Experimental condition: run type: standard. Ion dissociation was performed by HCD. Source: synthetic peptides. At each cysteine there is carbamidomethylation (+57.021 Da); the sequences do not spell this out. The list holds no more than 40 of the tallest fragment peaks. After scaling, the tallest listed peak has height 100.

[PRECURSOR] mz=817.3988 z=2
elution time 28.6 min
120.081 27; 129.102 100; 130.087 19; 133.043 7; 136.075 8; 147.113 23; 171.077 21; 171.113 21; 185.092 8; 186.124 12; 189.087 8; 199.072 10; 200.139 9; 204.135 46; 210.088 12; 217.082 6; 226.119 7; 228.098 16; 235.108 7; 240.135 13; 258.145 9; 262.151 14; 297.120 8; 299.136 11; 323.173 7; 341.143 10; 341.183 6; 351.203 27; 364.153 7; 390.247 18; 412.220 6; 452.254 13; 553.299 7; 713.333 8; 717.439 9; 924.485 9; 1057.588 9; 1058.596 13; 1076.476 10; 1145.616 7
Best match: LGSTAKSFECTTFGK 0.99
Calculated mass: 1632.7818 Da
Precursor mass error: +0.8 ppm
Intensity explained: 61%
Bond coverage: 9 of 14
Labelled peaks:
120.081: immonium F
129.102: y1-H2O
130.087: y1-NH3
133.043: immonium C(cam)
147.113: y1
171.113: b2
186.124: y2-H2O
204.135: y2
240.135: b3-H2O
258.145: b3
341.183: b4-H2O
351.203: y3
364.153: SFE internal
412.220: b5-H2O
452.254: y4
553.299: y5
713.333: y6
1076.476: y9